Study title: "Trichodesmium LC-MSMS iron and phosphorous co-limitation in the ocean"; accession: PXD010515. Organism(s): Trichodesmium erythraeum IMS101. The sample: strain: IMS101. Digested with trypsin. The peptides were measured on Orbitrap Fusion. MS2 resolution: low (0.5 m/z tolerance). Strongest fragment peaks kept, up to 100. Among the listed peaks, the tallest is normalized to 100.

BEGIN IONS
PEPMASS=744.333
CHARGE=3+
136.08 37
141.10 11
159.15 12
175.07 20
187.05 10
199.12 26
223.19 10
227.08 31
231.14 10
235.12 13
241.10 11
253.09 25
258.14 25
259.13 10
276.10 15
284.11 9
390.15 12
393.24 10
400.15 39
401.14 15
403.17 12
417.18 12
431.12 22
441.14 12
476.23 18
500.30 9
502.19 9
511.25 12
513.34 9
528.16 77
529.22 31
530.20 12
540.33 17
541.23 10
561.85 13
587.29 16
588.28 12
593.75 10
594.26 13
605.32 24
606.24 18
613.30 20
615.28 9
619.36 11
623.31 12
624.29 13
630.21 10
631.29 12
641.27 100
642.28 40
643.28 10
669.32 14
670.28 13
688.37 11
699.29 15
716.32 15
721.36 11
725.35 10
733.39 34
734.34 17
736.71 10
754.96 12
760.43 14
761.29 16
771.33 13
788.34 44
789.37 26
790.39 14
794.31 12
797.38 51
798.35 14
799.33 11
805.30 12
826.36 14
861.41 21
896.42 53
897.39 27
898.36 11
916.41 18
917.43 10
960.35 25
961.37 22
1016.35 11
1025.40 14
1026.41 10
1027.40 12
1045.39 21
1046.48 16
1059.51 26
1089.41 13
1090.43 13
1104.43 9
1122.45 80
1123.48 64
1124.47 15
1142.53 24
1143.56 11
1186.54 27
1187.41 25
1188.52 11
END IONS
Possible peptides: {"DHFQLFQEPEYQEM[Oxidation]FAR": "99%"}
Backbone bonds with an ion: 13 of 16
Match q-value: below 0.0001
Species: Trichodesmium erythraeum
Observed mass: 2229.977 Da
Interpreted peaks: 175.07 [y1] | 393.24 [y3] | 540.33 [y4] | 669.32 [y5] | 797.38 [y6] | 960.35 [y7] | 1089.41 [y8] | 1186.54 [y9] | 593.75 [y9²⁺] | 253.09 [b2] | 400.15 [b3] | 528.16 [b4] | 641.27 [b5] | 788.34 [b6] | 1045.39 [b8] | 1142.53 [b9] | 623.31 [b5-H2O] | 624.29 [b5-NH3] | 771.33 [b6-NH3] | 1027.40 [b8-H2O] | 613.30 [a5] | 916.41 [b7 or y14²⁺] | 136.08 [imm(Y)] | 401.14 [b3 M+1] | 529.22 [b4 M+1] | 642.28 [b5 M+1] | 789.37 [b6 M+1] | 798.35 [y6 M+1] | 1046.48 [b8 M+1] | 1143.56 [b9 M+1] | 1187.41 [y9 M+1]